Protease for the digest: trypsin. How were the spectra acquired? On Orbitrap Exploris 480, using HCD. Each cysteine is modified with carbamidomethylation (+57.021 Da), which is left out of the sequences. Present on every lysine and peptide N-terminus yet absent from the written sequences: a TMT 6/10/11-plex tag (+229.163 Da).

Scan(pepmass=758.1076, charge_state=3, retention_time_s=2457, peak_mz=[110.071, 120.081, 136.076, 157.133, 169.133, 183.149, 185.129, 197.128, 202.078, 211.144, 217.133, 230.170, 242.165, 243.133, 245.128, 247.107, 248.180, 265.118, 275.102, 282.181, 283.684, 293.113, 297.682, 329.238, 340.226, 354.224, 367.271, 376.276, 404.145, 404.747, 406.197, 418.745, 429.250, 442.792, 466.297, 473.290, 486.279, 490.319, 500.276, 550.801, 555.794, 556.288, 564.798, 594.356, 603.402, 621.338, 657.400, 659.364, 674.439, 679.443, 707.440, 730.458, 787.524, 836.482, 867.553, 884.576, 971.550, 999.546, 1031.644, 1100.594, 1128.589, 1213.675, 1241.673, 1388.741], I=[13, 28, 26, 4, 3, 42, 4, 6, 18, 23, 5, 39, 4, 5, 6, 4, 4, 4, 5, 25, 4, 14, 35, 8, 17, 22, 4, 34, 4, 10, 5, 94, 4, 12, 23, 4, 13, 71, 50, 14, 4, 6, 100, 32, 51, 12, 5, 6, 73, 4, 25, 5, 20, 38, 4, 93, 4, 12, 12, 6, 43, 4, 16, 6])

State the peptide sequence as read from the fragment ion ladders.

Precursor at m/z 758.1076 and 3+, hence neutral mass 2271.301 Da.

y series, C-terminal end first, starting from the mass of water plus a proton (19.018):
y1 376.276: +357.258 = K(+229.16)
y2 490.319: +114.043 = N
y3 603.402: +113.083 = L/I
y4 674.439: +71.037 = A
y5 787.524: +113.085 = L/I
y6 884.576: +97.052 = P
y7 1031.644: +147.068 = F
Going from the last y ion to the whole peptide (MH+): 1240.66 = a stretch that the mass alone does not identify

Beginning at a proton (1.007), read the b ions from the N-terminus:
b1 329.238: +328.231 = V with the terminal +229.16
b2 466.297: +137.059 = H
b3 594.356: +128.059 = Q
b4 707.440: +113.084 = L/I
b5 836.482: +129.042 = E
b6 999.546: +163.064 = Y
b7 1128.589: +129.043 = E
b8 1241.673: +113.084 = L/I
b9 1388.741: +147.068 = F

It matches VHQIEYEIFPIAINK, which is 2271.303 Da by calculation. Note that the steps do not separate L from I.

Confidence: probable, 85%
Lower-ranked matches: VHQIEYEIFPLAINK - outside chance, 15%
Interpreted peaks under the best match:
- 564.798: b7(2+)
- 418.745: b5(2+)
- 884.576: y6
- 674.439: y4
- 490.319: y2
- 603.402: y3
- 500.276: b6(2+)
- 1128.589: b7
- 183.149: PI-CO internal
- 230.170: intact tag
- 836.482: b5
- 297.682: b3(2+)
- 376.276: y1
- 594.356: b3
- 120.081: imm. F
- 136.076: imm. Y
- 707.440: b4
- 282.181: PIA internal
- 211.144: PI internal
- 466.297: b2
- 354.224: b4(2+)
- 787.524: y5
- 1241.673: b8
- 293.113: EY internal
- 110.071: imm. H
- 621.338: b8(2+)
- 999.546: b6
- 1031.644: y7
- 442.792: y6(2+)
- 329.238: b1
- 1388.741: b9
- 1100.594: a7
- 556.288: b7-NH3(2+)
- 245.128: FP internal
- 275.102: EY-H2O internal
- 243.133: IE internal
- 406.197: IEY internal
- 217.133: FP-CO internal
- 473.290: y2-NH3
- 971.550: a6
- 429.250: FPIA internal
- 867.553: y6-NH3
- 555.794: b7-H2O(2+)
- 265.118: EY-CO internal
- 157.133: IA-CO internal
- 185.129: IA internal
- 679.443: a4
- 1213.675: a8